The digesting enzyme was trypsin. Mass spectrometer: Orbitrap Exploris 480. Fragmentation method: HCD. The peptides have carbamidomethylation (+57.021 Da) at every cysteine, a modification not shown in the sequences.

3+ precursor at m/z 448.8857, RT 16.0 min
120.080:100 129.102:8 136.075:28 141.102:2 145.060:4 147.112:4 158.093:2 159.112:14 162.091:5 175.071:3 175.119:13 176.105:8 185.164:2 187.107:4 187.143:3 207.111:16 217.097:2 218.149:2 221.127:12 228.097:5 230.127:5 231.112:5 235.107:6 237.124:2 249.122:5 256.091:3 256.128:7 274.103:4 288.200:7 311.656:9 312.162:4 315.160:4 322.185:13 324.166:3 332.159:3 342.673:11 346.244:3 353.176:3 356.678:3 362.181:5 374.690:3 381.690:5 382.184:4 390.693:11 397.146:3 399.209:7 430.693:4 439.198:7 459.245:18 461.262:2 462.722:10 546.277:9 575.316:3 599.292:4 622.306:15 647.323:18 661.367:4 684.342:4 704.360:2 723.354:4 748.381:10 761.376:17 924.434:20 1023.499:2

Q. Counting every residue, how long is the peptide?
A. The peptide is 12 residues long.

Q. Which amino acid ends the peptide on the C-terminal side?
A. Lysine (K)

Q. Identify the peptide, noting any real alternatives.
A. FSSVYGENDKAK - 99%

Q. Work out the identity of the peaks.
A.
120.080 → imm. F
136.075 → imm. Y
924.434 → y8
761.376 → y7
207.111 → a2
159.112 → SV-CO internal
462.722 → y8 2+
129.102 → y1-H2O
235.107 → b2
147.112 → y1
187.107 → SV internal
599.292 → y11 2+
175.071 → SS internal
575.316 → y5
346.244 → y3
1023.499 → y9
217.097 → b2-H2O
218.149 → y2
704.360 → y6